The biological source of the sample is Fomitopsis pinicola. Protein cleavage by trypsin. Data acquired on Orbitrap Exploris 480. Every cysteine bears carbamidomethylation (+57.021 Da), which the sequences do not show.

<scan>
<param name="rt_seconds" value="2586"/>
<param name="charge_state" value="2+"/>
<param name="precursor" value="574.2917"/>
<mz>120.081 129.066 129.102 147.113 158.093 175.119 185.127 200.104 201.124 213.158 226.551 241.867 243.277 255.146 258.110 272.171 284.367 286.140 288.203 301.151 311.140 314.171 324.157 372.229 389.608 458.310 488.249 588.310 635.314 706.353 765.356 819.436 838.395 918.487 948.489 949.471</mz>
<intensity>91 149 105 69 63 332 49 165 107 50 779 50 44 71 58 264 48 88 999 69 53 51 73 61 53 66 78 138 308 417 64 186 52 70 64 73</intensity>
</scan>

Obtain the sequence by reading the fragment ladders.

Precursor (2+) at m/z 574.2917: neutral mass 1146.569 Da.

The y ions, taken from the C-terminus, build up from water plus a proton (19.018):
y1 175.119: +156.101 = R
y2 272.171: +97.052 = P
y4 488.249: +216.078 = a gap, perhaps D + T, or E + S
y5 635.314: +147.065 = F
y6 706.353: +71.039 = A
y7 819.436: +113.083 = L/I
y8 948.489: +129.053 = E
From the last y ion to the intact peptide (MH+): 199.09 = a gap, perhaps A + Q

b series | from N-terminus | start H+ (1.007):
b 129.066: +128.059 = a gap, perhaps Q, or A + G
b 200.104: +71.038 = A

What the steps support is [gap 128.059]AELAF[gap 216.078]PR; they leave the rest open. Read L as L or I.

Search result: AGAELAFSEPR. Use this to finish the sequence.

128.059 Da is AG, whose residues add up to 128.059.
216.078 Da is SE, whose residues add up to 216.075.
Whole peptide: calculated 1146.567 Da, measured 1146.569.

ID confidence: secure
Fragment matches: {"120.08": "imm. F", "129.07": "b2", "158.09": "y1-NH3", "175.12": "y1", "185.13": "int. LA", "200.10": "b3", "255.15": "y2-NH3", "258.11": "int. GAE", "272.17": "y2", "311.14": "b4-H2O", "314.17": "int. AEL", "488.25": "y4", "635.31": "y5", "706.35": "y6", "819.44": "y7", "948.49": "y8"}